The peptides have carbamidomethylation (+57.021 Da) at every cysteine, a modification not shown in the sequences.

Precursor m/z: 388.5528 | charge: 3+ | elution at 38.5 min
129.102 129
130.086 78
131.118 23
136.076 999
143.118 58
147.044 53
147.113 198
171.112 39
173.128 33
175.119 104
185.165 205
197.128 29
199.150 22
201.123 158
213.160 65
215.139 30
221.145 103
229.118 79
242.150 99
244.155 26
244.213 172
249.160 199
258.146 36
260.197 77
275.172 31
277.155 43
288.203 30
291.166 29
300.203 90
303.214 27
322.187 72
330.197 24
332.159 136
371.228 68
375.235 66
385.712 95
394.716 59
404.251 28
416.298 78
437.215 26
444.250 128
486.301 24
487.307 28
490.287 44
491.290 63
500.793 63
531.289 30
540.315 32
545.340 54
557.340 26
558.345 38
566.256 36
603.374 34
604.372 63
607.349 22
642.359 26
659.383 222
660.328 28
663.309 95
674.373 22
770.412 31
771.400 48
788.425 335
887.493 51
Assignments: 147.11 = y1 +K, 303.21 = y2 +R, 416.30 = y3 +I, 545.34 = y4 +E, 659.38 = y5 +N, 330.20 = y5++, 788.43 = y6 +E, 394.72 = y6++, 887.49 = y7 +V, 444.25 = y7++, 500.79 = y8++ +L, 277.16 = b2 +YL, 129.10 = y1-H2O, 130.09 = y1-NH3, 642.36 = y5-NH3, 770.41 = y6-H2O, 771.40 = y6-NH3, 385.71 = y6-H2O++, 249.16 = a2, 185.17 = LV-CO internal, 201.12 = VE-CO internal, 213.16 = LV internal, 229.12 = VE internal, 136.08 = Y immonium
Proposed peptide: YLVENEIRK, probability 99%
Elemental formula: C52H86N14O16
Intensity explained: 62%
Bond coverage: 8 of 8
From protein: Xaa-Pro dipeptidase (EHI_010070, C4M0S1)
Residues: 423-431
Precursor neutral mass: 1162.637 Da
Order taken from the database: none

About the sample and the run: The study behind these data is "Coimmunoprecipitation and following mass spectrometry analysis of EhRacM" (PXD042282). Species: Entamoeba histolytica HM-1:IMSS. Experimental condition: strain: HM-1:IMSS; material: trophozoites; genotype: empty vector (pEhEx-HA mock); treatment: DSP crosslinking; medium: BIS medium; extract: anti-HA co-immunoprecipitation eluate. Proteins were subjected to digestion with trypsin. MS/MS acquired on Orbitrap Fusion Lumos.